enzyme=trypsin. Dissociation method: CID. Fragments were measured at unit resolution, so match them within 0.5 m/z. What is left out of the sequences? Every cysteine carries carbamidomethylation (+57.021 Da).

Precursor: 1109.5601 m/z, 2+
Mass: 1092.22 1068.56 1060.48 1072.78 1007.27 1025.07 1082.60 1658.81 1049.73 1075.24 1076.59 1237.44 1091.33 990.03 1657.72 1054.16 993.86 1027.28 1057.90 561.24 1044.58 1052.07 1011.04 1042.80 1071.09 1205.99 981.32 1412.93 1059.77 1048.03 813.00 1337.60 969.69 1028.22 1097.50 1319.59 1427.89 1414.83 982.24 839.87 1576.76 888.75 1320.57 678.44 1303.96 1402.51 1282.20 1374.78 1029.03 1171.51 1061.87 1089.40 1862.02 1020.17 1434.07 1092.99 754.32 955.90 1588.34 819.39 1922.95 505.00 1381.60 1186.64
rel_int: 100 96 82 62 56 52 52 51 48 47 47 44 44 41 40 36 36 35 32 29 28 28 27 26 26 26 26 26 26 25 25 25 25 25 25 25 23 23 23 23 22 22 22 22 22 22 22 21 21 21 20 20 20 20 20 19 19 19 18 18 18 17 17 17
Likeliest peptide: SALVASDAEEDDILDLGFLPK
Certainty: weak
Alternatives: ATTTTTTTTTTSVLRSSETEK via the M+1 peak [very weak]
Precursor neutral mass: 2217.106 Da
Fragment annotation for the first candidate: 561.24 -> y_5, 1374.78 -> y_12, 1657.72 -> b_16, 1862.02 -> b_18